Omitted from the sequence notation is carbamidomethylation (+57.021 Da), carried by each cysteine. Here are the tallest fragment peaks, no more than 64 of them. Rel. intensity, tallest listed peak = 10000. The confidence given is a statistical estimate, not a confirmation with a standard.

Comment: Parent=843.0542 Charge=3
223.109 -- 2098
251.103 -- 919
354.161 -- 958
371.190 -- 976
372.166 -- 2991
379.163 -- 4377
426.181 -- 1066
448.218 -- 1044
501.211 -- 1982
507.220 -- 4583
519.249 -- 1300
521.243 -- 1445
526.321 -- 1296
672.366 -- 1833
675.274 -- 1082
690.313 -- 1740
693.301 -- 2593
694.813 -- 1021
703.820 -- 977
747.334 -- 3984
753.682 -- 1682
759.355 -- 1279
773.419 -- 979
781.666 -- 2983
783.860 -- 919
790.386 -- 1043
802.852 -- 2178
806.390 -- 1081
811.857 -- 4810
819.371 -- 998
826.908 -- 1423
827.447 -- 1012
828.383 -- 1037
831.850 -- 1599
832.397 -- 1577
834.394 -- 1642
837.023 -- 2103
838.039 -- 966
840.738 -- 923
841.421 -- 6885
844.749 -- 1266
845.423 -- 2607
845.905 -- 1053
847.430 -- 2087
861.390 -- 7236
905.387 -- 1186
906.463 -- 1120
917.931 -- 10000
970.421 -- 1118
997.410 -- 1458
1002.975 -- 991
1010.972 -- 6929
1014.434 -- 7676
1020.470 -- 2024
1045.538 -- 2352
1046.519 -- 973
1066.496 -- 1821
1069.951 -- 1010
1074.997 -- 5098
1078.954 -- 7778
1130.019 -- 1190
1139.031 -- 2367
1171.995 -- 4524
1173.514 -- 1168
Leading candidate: SYQQWLVESNDNHTDVSTFTR
P(correct): 90%
Molecular formula: C109H159N31O39; Monoisotopic mass: 2526.1411 Da; Precursor mass error: -0.1 ppm; Bond coverage: 8 of 20; Measured neutral mass: 2526.141 Da; Order not fixed by the main ion series: S1-Y2, N10-R21
Peaks accounted for:
223.109 -- 2098 (a2)
251.103 -- 919 (b2)
354.161 -- 958 (?)
371.190 -- 976 (?)
372.166 -- 2991 (?)
379.163 -- 4377 (b3)
426.181 -- 1066 (?)
448.218 -- 1044 (?)
501.211 -- 1982 (?)
507.220 -- 4583 (b4)
519.249 -- 1300 (?)
521.243 -- 1445 (?)
526.321 -- 1296 (?)
672.366 -- 1833 (?)
675.274 -- 1082 (?)
690.313 -- 1740 (?)
693.301 -- 2593 (b5)
694.813 -- 1021 (y12-H2O 2+)
703.820 -- 977 (y12 2+)
747.334 -- 3984 (y13 2+)
753.682 -- 1682 (?)
759.355 -- 1279 (?)
773.419 -- 979 (?)
781.666 -- 2983 (?)
783.860 -- 919 (?)
790.386 -- 1043 (?)
802.852 -- 2178 (y14-H2O 2+)
806.390 -- 1081 (b6)
811.857 -- 4810 (y14 2+)
819.371 -- 998 (?)
826.908 -- 1423 (?)
827.447 -- 1012 (?)
828.383 -- 1037 (?)
831.850 -- 1599 (?)
832.397 -- 1577 (?)
834.394 -- 1642 (?)
837.023 -- 2103 (?)
838.039 -- 966 (?)
840.738 -- 923 (?)
841.421 -- 6885 (?)
844.749 -- 1266 (?)
845.423 -- 2607 (?)
845.905 -- 1053 (?)
847.430 -- 2087 (?)
861.390 -- 7236 (y15 2+)
905.387 -- 1186 (?)
906.463 -- 1120 (?)
917.931 -- 10000 (y16 2+)
970.421 -- 1118 (?)
997.410 -- 1458 (?)
1002.975 -- 991 (?)
1010.972 -- 6929 (y17 2+)
1014.434 -- 7676 (?)
1020.470 -- 2024 (?)
1045.538 -- 2352 (?)
1046.519 -- 973 (?)
1066.496 -- 1821 (y18-NH3 2+)
1069.951 -- 1010 (?)
1074.997 -- 5098 (y18 2+)
1078.954 -- 7778 (?)
1130.019 -- 1190 (y19-H2O 2+)
1139.031 -- 2367 (y19 2+)
1171.995 -- 4524 (?)
1173.514 -- 1168 (?)

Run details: Material from Arabidopsis thaliana was analysed. Conditions of this sample: extract: IgG bead affinity purification, in-gel tryptic digest. Digest: trypsin. Instrument = maXis.